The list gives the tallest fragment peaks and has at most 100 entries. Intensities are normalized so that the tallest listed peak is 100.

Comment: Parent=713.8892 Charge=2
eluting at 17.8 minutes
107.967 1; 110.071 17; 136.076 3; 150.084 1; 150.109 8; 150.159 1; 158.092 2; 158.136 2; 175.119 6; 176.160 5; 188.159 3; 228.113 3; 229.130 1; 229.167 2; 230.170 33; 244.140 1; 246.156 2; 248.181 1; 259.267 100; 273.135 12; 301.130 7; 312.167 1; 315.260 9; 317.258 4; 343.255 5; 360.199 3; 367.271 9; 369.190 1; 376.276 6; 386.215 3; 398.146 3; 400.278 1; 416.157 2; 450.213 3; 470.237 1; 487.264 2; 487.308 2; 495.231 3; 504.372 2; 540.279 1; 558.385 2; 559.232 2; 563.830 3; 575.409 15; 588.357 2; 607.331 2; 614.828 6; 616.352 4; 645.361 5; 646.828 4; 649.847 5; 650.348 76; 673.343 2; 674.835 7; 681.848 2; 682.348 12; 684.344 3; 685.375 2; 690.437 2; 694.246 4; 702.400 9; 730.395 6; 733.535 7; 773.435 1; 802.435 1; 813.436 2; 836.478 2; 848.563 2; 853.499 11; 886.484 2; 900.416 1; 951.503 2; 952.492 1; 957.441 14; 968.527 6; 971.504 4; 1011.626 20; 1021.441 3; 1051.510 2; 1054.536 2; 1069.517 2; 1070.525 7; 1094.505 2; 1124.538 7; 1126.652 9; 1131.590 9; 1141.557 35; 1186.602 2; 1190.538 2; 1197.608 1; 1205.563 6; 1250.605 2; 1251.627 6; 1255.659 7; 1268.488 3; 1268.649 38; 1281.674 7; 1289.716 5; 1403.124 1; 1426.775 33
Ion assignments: 110.071: imm H, 136.076: imm Y, 230.170: cleaved tag, 273.135: a2, 301.130: b2, 376.276: y1, 398.146: b3-H2O, 416.157: b3, 563.830: y5++, 645.361: y6++, 694.246: b5, 733.535: y2, 848.563: y3, 1011.626: y4, 1051.510: b6, 1126.652: y5, 1289.716: y6, 1426.775: prec
Best match: HYDYDK[+229.1629]K[+229.1629] (85%)
Modified residues: a TMT 6/10/11-plex tag on K6 and a TMT 6/10/11-plex tag on K7
Chemical formula: C60[13C]8H101N13[15N]2O18
Bond coverage: 6 of 6
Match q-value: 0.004
Protein: Uncharacterized protein YnzH (ynzH, O31802)
Position in protein: 42-48
Residues whose order the peaks leave open: none

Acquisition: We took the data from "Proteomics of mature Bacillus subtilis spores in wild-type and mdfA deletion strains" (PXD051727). The sample under study is from Bacillus subtilis PY79. Sample conditions: strain: PY79; material: mature spores; extract: high pH reversed-phase peptide fraction; fraction: 2. The digest was prepared with trypsin. The instrument was Orbitrap Fusion.